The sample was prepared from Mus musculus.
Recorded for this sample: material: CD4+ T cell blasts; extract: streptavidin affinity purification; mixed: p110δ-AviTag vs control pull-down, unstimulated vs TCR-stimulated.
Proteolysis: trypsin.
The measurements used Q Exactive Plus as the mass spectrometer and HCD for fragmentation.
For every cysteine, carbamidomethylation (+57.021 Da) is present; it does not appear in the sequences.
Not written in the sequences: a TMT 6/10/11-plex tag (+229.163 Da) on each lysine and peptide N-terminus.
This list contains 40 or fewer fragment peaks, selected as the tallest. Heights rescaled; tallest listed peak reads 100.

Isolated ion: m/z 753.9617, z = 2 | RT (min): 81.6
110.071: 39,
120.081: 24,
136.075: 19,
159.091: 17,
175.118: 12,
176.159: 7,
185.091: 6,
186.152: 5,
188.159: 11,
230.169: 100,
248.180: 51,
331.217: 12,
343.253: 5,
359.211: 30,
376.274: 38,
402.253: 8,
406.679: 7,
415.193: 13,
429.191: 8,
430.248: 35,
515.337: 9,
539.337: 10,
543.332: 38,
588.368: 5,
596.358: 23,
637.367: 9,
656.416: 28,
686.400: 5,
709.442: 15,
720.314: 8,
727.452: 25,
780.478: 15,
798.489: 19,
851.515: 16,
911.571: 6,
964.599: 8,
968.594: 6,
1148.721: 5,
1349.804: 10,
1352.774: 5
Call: EALLAALGYK, probability 99%
Modifications: only the fixed ones | Molecular formula: C65[13C]8H121N13[15N]2O18 | Calculated mass: 1505.9223 Da | Backbone bonds with an ion: 9 of 9 | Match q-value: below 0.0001 | Source protein: Multiple myeloma tumor-associated protein 2 homolog (Mmtag2, Q99LX5) | Residues: 76-85 | Measured neutral mass: 1505.909 Da | Residues the ladder does not order: none
Interpreted peaks: {"imm. Y": 136.075, "cleaved tag": 230.169, "a1": 331.217, "b1": 359.211, "y1": 376.274, "a2": 402.253, "b2": 430.248, "a3": 515.337, "y2": 539.337, "b3": 543.332, "y3": 596.358, "b4": 656.416, "y4": 709.442, "b5": 727.452, "y5": 780.478, "b6": 798.489, "y6": 851.515, "b7": 911.571, "y7": 964.599, "b8": 968.594, "y9": 1148.721}